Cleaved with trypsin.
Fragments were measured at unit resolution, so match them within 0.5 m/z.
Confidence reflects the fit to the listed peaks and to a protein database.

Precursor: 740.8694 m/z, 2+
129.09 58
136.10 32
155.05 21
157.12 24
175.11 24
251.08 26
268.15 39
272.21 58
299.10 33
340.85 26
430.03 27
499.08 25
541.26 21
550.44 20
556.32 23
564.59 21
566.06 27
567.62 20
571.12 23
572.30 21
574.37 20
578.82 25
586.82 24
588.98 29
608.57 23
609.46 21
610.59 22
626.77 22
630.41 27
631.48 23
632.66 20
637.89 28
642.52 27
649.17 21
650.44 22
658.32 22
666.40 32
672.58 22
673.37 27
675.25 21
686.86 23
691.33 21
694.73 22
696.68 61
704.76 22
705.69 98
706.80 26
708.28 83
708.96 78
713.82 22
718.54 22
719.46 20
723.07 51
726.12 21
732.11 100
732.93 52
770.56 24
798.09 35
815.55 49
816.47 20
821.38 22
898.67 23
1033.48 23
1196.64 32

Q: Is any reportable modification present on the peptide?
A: No, none to report.

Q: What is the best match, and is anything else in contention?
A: QRYSMPGTLNSRA
Confidence: 0.99

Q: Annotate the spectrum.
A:
immonium Y	136.10
b2-NH3	268.15
b5	666.40
b12++	696.68
y7	718.54
p-H2O++	732.11
y8	815.55
y8 isotope	816.47
y10	1033.48
y11	1196.64

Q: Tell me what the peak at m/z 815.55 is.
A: What appears at m/z 815.55 is y8, namely the last 8 residues (PGTLNSRA), charge 1+.

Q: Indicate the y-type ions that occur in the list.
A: y7, y8, y10 and y11.